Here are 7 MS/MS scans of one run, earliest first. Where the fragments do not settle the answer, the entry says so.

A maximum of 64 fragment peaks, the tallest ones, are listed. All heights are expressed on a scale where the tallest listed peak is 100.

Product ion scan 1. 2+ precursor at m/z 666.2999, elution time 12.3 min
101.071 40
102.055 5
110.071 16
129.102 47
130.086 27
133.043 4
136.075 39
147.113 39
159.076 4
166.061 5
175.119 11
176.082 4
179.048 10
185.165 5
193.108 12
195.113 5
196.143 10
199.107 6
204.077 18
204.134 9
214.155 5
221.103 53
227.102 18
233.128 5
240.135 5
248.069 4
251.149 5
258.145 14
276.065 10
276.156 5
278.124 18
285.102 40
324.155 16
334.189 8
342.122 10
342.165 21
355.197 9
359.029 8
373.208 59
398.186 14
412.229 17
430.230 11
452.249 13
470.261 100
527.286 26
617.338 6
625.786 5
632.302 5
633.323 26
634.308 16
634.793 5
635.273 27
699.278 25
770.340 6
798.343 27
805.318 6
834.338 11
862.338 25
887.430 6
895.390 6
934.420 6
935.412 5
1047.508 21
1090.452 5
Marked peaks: y(1) at 147.113 | y(2) at 276.156 | y(3) at 373.208 | y(4) at 470.261 | y(5) at 633.323 | y(7) at 934.420 | y(8) at 1047.508 | b(2) at 285.102 | b(3) at 398.186 | b(5) at 699.278 | b(6) at 862.338 | y(1)-18 at 129.102 | y(1)-17 at 130.086 | y(2)-18 at 258.145 | y(3)-18 at 355.197 | y(4)-18 at 452.249 | b(2)-64 at 221.103 | b(3)-64 at 334.189 | b(6)-64 at 798.343 | b(7)-64 at 895.390 | int(PP) at 195.113 | int(PE-28) at 199.107 | int(PE) at 227.102 | int(HL) at 251.149 | int(PPE) at 324.155 | Imm-E at 102.055 | Imm-H at 110.071 | Imm-Y at 136.075
Proposed peptide: M(+15.99)HLED(+57.02)YPPEK, very low, 35% / M(+15.99)HLE(+57.02)DYPPEK, very low, 35%
The fragments leave the site open.

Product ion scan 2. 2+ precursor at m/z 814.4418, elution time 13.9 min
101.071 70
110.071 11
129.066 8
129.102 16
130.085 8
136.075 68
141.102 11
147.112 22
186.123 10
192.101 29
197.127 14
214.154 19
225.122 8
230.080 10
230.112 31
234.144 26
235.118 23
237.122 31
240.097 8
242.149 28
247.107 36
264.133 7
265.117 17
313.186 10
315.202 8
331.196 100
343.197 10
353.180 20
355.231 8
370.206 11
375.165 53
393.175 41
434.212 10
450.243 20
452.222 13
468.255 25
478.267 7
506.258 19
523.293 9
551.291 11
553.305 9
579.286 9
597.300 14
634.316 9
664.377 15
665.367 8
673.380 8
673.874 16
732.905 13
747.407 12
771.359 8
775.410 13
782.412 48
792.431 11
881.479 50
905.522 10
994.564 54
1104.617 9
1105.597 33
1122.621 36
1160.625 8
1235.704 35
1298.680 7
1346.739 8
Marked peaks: y(1) at 147.112 | y(2) at 234.144 | y(3) at 331.196 | y(4) at 468.255 | y(5) at 597.300 | y(6) at 782.412 | y(7) at 881.479 | y(8) at 994.564 | y(9) at 1122.621 | y(10) at 1235.704 | y(12)(2+) at 732.905 | b(2) at 265.117 | b(3) at 393.175 | b(4) at 506.258 | b(5) at 634.316 | b(6) at 747.407 | b(9) at 1160.625 | y(1)-18 at 129.102 | y(1)-17 at 130.085 | y(3)-18 at 313.186 | y(4)-18 at 450.243 | y(5)-18 at 579.286 | y(9)-18 at 1104.617 | y(9)-17 at 1105.597 | y(9)-17(2+) at 553.305 | y(11)-17 at 1346.739 | y(11)-18(2+) at 673.380 | y(11)-17(2+) at 673.874 | b(2)-18 at 247.107 | b(3)-18 at 375.165 | a(2) at 237.122 | a(4) at 478.267 | int(QL-28) at 214.154 | int(TQ) at 230.112 | int(HP) at 235.118 | int(QL) at 242.149 | int(TQL) at 343.197 | int(LQL) at 355.231 | int(QLQ) at 370.206 | int(K(+57.02)EH-18) at 434.212 | int(K(+57.02)EH) at 452.222 | int(VK(+57.02)EH) at 551.291 | Imm-Q at 101.071 | Imm-H at 110.071 | Imm-Y at 136.075
Proposed peptide: YTQLQLVK(+57.02)EHPSK, moderate, 75%

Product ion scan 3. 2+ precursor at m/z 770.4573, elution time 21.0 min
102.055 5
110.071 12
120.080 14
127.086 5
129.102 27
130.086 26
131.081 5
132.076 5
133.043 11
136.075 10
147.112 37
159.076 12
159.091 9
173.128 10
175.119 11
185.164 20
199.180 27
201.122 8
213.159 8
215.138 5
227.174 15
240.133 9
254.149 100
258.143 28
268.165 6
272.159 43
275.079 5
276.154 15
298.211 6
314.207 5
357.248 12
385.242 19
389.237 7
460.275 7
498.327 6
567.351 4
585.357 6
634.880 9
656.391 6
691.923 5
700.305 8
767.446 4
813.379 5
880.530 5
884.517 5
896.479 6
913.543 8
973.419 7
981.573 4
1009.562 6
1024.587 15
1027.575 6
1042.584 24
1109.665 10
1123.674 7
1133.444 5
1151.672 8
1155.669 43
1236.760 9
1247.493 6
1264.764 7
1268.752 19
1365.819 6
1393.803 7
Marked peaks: y(1) at 147.112 | y(2) at 276.154 | y(3) at 389.237 | y(4) at 460.275 | y(6) at 656.391 | y(8) at 913.543 | y(9) at 1042.584 | y(10) at 1155.669 | y(11) at 1268.752 | y(11)(2+) at 634.880 | b(2) at 159.076 | b(3) at 272.159 | b(4) at 385.242 | b(5) at 498.327 | b(8) at 884.517 | b(9) at 981.573 | b(11) at 1151.672 | b(12) at 1264.764 | b(13) at 1393.803 | y(1)-18 at 129.102 | y(1)-17 at 130.086 | y(2)-18 at 258.143 | b(3)-18 at 254.149 | a(2) at 131.081 | a(4) at 357.248 | a(11) at 1123.674 | a(12) at 1236.760 | int(SL-28) at 173.128 | int(LL-28) at 199.180 | int(SL) at 201.122 | int(LL) at 227.174 | int(PVA) at 268.165 | int(SLL) at 314.207 | Imm-E at 102.055
Proposed peptide: ASLLIT(+27.99)TRPVALEK, high, 85%
Formula: C69H122N18O21 | Precursor error: -2.0 ppm | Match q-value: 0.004

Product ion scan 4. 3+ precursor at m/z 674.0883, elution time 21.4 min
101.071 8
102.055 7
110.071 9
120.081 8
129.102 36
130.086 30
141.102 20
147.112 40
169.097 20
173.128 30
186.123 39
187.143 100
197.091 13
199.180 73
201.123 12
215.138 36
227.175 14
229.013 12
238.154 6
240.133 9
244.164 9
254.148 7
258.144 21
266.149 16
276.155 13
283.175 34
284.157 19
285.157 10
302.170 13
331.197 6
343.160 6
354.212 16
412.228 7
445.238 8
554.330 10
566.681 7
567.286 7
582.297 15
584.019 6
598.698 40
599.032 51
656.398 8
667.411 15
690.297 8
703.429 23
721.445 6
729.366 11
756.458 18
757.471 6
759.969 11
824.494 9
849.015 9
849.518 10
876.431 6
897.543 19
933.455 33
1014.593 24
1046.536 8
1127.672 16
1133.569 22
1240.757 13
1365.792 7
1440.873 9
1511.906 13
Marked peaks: y(1) at 147.112 | y(2) at 276.155 | y(6) at 656.398 | y(9) at 1014.593 | y(10) at 1127.672 | y(11) at 1240.757 | y(13) at 1440.873 | y(14) at 1511.906 | y(14)(2+) at 756.458 | y(15)(2+) at 849.015 | y(16)(2+) at 897.543 | y(16)(3+) at 598.698 | b(2) at 227.175 | b(6) at 667.411 | y(1)-18 at 129.102 | y(1)-17 at 130.086 | y(2)-18 at 258.144 | a(2) at 199.180 | int(PK(+57.02)A) at 354.212 | int(PK(+57.02)ASL) at 554.330 | Imm-E at 102.055 | y(16)(3+) iso1 at 599.032 | y(15)(2+) iso1 at 849.518
Proposed peptide: LLPK(+57.02)ASLLITTRPVALEK, high, 90%
Formula: C93H166N24O25 | Precursor error: -1.2 ppm | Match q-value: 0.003

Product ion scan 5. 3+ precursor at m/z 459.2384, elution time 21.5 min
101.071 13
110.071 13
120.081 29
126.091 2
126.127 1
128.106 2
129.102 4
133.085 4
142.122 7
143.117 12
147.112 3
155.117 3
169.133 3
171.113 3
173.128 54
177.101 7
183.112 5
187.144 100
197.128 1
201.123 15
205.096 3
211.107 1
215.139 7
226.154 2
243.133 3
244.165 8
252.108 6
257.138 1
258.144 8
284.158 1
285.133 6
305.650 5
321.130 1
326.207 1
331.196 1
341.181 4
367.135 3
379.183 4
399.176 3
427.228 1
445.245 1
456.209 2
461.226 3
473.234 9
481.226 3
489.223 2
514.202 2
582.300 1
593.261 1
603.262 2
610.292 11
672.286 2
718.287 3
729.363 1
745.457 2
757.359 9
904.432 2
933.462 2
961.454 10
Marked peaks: y(1) at 147.112 | y(2) at 244.165 | y(4) at 473.234 | y(5) at 610.292 | y(5)(2+) at 305.650 | y(6) at 757.359 | y(6)(2+) at 379.183 | y(7) at 904.432 | y(8) at 961.454 | y(8)(2+) at 481.226 | b(2) at 215.139 | y(1)-18 at 129.102 | y(2)-18 at 226.154 | y(3)-18 at 341.181 | y(4)-17 at 456.209 | y(5)-17 at 593.261 | b(2)-18 at 197.128 | b(3)-18 at 284.158 | a(2) at 187.144 | int(LG-28) at 143.117 | int(LG) at 171.113 | int(LS-28) at 173.128 | int(GF-28) at 177.101 | int(LS-18) at 183.112 | int(LS) at 201.123 | int(GF) at 205.096 | int(HN) at 252.108 | int(FH-28) at 257.138 | int(SLG) at 258.144 | int(FH) at 285.133 | int(HNS(+27.99)) at 367.135 | int(FHN) at 399.176 | int(GFFH) at 489.223 | int(FHNS(+27.99)) at 514.202 | Imm-H at 110.071 | Imm-F at 120.081
Proposed peptide: TLSLGFFHNS(+27.99)PK, moderate, 80%

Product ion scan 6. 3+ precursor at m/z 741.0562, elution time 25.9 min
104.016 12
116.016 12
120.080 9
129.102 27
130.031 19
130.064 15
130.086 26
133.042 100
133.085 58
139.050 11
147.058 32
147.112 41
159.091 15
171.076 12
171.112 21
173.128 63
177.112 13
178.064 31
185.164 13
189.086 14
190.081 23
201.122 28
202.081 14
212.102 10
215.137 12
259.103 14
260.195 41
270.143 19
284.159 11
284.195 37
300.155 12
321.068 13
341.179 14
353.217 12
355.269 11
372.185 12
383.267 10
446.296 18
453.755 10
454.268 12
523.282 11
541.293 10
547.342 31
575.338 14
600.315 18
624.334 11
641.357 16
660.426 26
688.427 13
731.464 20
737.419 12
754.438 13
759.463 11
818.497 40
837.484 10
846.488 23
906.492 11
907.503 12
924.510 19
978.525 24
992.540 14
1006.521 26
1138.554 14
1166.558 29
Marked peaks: y(1) at 147.112 | y(2) at 260.195 | y(4) at 446.296 | y(5) at 547.342 | y(6) at 660.426 | y(7) at 731.464 | y(8) at 846.488 | y(9) at 1006.521 | y(10) at 1166.558 | b(2) at 171.112 | b(3) at 284.195 | b(4) at 383.267 | b(7) at 641.357 | b(8) at 754.438 | y(1)-18 at 129.102 | y(1)-17 at 130.086 | y(4)-17(2+) at 215.137 | b(7)-17 at 624.334 | b(8)-17 at 737.419 | b(9)-18 at 837.484 | b(10)-18 at 924.510 | a(4) at 355.269 | int(NSG) at 259.103 | int(S(+27.99)AL) at 300.155 | int(NSGL) at 372.185 | Imm-C(cam) at 133.042
Proposed peptide: LGLVNSGLTSIC(+57.02)C(+57.02)S(+27.99)ALTSVLK, low, 40% / LGLVNSGLTS(+27.99)IC(+57.02)C(+57.02)SALTSVLK, very low, 30% / LGLVNSGLTSIC(+57.02)C(+57.02)SALT(+27.99)SVLK, very low, 5% / LGLVNSGLT(+27.99)SIC(+57.02)C(+57.02)SALTSVLK, very low, 5%
The fragments leave the site open.

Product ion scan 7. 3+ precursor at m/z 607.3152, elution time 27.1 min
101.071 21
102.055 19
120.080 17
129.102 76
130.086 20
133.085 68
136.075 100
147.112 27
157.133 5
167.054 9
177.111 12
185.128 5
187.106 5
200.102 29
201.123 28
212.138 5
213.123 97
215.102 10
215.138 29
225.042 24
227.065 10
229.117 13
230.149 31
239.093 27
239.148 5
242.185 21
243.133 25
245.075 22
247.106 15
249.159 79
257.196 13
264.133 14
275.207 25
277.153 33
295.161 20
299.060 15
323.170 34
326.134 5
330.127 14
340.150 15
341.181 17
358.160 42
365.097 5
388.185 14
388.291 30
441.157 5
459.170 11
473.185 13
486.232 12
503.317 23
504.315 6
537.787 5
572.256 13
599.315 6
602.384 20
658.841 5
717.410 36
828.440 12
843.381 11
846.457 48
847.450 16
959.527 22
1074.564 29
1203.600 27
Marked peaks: y(1) at 147.112 | y(2) at 275.207 | y(3) at 388.291 | y(4) at 503.317 | y(5) at 602.384 | y(6) at 717.410 | y(7) at 846.457 | y(8) at 959.527 | y(9) at 1074.564 | y(9)(2+) at 537.787 | y(10) at 1203.600 | y(11)(2+) at 658.841 | b(2) at 213.123 | b(3) at 341.181 | y(1)-18 at 129.102 | y(1)-17 at 130.086 | y(2)-18 at 257.196 | y(7)-18 at 828.440 | b(3)-18 at 323.170 | b(4)-18 at 486.232 | b(5)-18 at 599.315 | b(7)-18 at 843.381 | a(2) at 185.128 | int(DV-28) at 187.106 | int(AQ) at 200.102 | int(DL-28) at 201.123 | int(DV) at 215.102 | int(LE-28) at 215.138 | int(ED-18) at 227.065 | int(DL) at 229.117 | int(LK) at 242.185 | int(LE) at 243.133 | int(ED) at 245.075 | int(YL-28) at 249.159 | int(YL) at 277.153 | int(DVD) at 330.127 | int(LED-18) at 340.150 | int(LED) at 358.160 | int(EDVD) at 459.170 | int(DLED) at 473.185 | Imm-Q at 101.071 | Imm-E at 102.055 | Imm-Y at 136.075
Proposed peptide: (+27.99)-LAQYLEDLEDVDLKK, moderate, 65%

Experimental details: Biological source: Mus musculus. The digesting enzyme was trypsin. The peptide ions were fragmented by HCD; the mass spectrometer was Q Exactive HF.